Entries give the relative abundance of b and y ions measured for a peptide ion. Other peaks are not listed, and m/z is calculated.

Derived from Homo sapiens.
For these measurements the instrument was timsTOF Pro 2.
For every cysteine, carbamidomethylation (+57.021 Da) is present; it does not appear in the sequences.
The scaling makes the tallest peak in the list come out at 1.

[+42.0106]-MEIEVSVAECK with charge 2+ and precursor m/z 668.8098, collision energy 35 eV
x: 303.101 i: 0.53 label: b2
x: 307.143 i: 0.50 label: y2
x: 416.185 i: 1.00 label: b3
x: 436.186 i: 0.46 label: y3
x: 507.223 i: 0.87 label: y4
x: 545.228 i: 0.84 label: b4
x: 606.292 i: 0.41 label: y5
x: 644.296 i: 0.25 label: b5
x: 693.324 i: 0.66 label: y6
x: 731.328 i: 0.24 label: b6
x: 792.392 i: 0.44 label: y7
x: 921.435 i: 0.40 label: y8
x: 1034.519 i: 0.09 label: y9
x: 1163.561 i: 0.20 label: y10

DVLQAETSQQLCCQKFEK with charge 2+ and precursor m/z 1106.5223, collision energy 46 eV
x: 276.155 i: 0.57 label: y2
x: 423.224 i: 0.14 label: y3
x: 527.282 i: 0.32 label: b5
x: 757.373 i: 0.56 label: b7
x: 844.405 i: 0.29 label: b8
x: 999.439 i: 0.13 label: y7
x: 1100.522 i: 0.69 label: b10
x: 1112.523 i: 0.58 label: y8
x: 1213.606 i: 0.29 label: b11
x: 1240.581 i: 1.00 label: y9

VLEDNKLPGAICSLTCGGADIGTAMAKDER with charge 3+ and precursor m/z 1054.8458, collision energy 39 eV
x: 304.162 i: 0.44 label: y2
x: 546.279 i: 0.69 label: y10^2
x: 571.272 i: 0.20 label: b5
x: 699.367 i: 0.27 label: b6
x: 812.451 i: 0.76 label: b7
x: 978.467 i: 0.84 label: y9
x: 978.979 i: 1.00 label: b19^2
x: 1232.585 i: 0.53 label: y24^2

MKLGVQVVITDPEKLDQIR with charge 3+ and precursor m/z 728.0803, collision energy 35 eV
x: 260.143 i: 0.76 label: b2
x: 373.227 i: 0.18 label: b3
x: 378.725 i: 0.18 label: b7^2
x: 416.262 i: 1.00 label: y3
x: 451.259 i: 0.07 label: y7^2
x: 499.785 i: 1.00 label: y8^2
x: 529.317 i: 0.37 label: b5
x: 531.289 i: 0.32 label: y4
x: 557.299 i: 0.48 label: y9^2
x: 607.822 i: 0.21 label: y10^2
x: 644.373 i: 0.62 label: y5
x: 657.375 i: 0.08 label: b6
x: 664.364 i: 0.07 label: y11^2
x: 713.899 i: 0.25 label: y12^2
x: 756.444 i: 0.07 label: b7
x: 763.433 i: 0.18 label: y13^2
x: 772.468 i: 0.15 label: y6
x: 826.476 i: 0.07 label: b15^2
x: 827.462 i: 0.28 label: y14^2
x: 855.512 i: 0.15 label: b8
x: 876.996 i: 0.07 label: y15^2
x: 883.990 i: 0.27 label: b16^2
x: 901.510 i: 0.07 label: y7
x: 905.507 i: 0.16 label: y16^2
x: 962.049 i: 0.60 label: y17^2
x: 968.596 i: 0.15 label: b9
x: 998.563 i: 0.08 label: y8
x: 1026.097 i: 0.45 label: y18^2
x: 1113.590 i: 0.07 label: y9
x: 1184.671 i: 0.20 label: b11
x: 1214.638 i: 0.19 label: y10
x: 1327.722 i: 0.17 label: y11
x: 1410.766 i: 0.14 label: b13
x: 1426.790 i: 0.14 label: y12
x: 1525.858 i: 0.15 label: y13

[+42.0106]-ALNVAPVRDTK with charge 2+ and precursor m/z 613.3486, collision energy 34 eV
x: 341.182 i: 0.69 label: b3
x: 440.250 i: 0.70 label: b4
x: 519.289 i: 0.76 label: y4
x: 618.357 i: 0.36 label: y5
x: 715.410 i: 1.00 label: y6
x: 786.447 i: 0.71 label: y7
x: 863.510 i: 0.35 label: b8
x: 885.515 i: 0.91 label: y8
x: 978.537 i: 0.22 label: b9
x: 999.558 i: 0.59 label: y9

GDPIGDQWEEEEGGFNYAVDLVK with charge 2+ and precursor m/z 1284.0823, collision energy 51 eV
x: 270.108 i: 0.84 label: b3
x: 359.265 i: 0.45 label: y3
x: 383.193 i: 0.39 label: b4
x: 474.292 i: 0.49 label: y4
x: 555.241 i: 0.14 label: b6
x: 573.361 i: 0.38 label: y5
x: 644.398 i: 0.77 label: y6
x: 869.379 i: 0.74 label: b8
x: 998.421 i: 1.00 label: b9
x: 1068.572 i: 0.36 label: y9
x: 1125.594 i: 0.30 label: y10
x: 1127.464 i: 0.65 label: b10
x: 1182.615 i: 0.35 label: y11
x: 1256.507 i: 0.32 label: b11
x: 1385.549 i: 0.14 label: b12
x: 1440.701 i: 0.14 label: y13
x: 1646.661 i: 0.35 label: b15
x: 1698.786 i: 0.33 label: y15

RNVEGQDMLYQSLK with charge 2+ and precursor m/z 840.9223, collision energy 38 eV
x: 347.229 i: 0.78 label: y3
x: 475.287 i: 0.52 label: y4
x: 638.351 i: 0.44 label: y5
x: 684.342 i: 1.00 label: b6
x: 751.435 i: 0.49 label: y6
x: 799.369 i: 0.47 label: b7
x: 882.475 i: 0.12 label: y7
x: 1043.494 i: 0.12 label: b9
x: 1206.557 i: 0.53 label: b10
x: 1311.625 i: 0.28 label: y11
x: 1524.736 i: 0.42 label: y13
x: 1534.732 i: 0.14 label: b13

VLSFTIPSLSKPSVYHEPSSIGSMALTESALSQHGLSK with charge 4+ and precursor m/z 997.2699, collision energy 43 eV
x: 271.158 i: 0.49 label: y5^2
x: 404.250 i: 0.54 label: y4
x: 541.309 i: 0.30 label: y5
x: 548.308 i: 0.80 label: b5
x: 661.392 i: 0.29 label: b6
x: 756.400 i: 0.32 label: y7
x: 869.484 i: 0.38 label: y8
x: 1002.507 i: 0.56 label: y20^2
x: 1115.555 i: 0.84 label: y22^2
x: 1156.596 i: 0.13 label: y11
x: 1257.643 i: 0.13 label: y12
x: 1265.616 i: 0.65 label: y24^2
x: 1308.672 i: 0.42 label: b25^2
x: 1407.192 i: 0.43 label: y27^2
x: 1441.765 i: 0.27 label: y14
x: 1471.240 i: 1.00 label: y28^2

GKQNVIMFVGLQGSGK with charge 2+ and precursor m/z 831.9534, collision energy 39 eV
x: 348.188 i: 0.68 label: y4
x: 428.225 i: 0.79 label: b4
x: 476.246 i: 0.32 label: y5
x: 527.294 i: 1.00 label: b5
x: 589.330 i: 0.69 label: y6
x: 640.378 i: 0.81 label: b6
x: 745.420 i: 0.15 label: y8
x: 771.418 i: 0.16 label: b7
x: 892.489 i: 0.46 label: y9
x: 918.487 i: 0.15 label: b8
x: 1017.555 i: 0.21 label: b9
x: 1023.529 i: 0.63 label: y10
x: 1136.613 i: 0.81 label: y11
x: 1235.682 i: 0.44 label: y12
x: 1459.773 i: 0.38 label: b14
x: 1516.794 i: 0.79 label: b15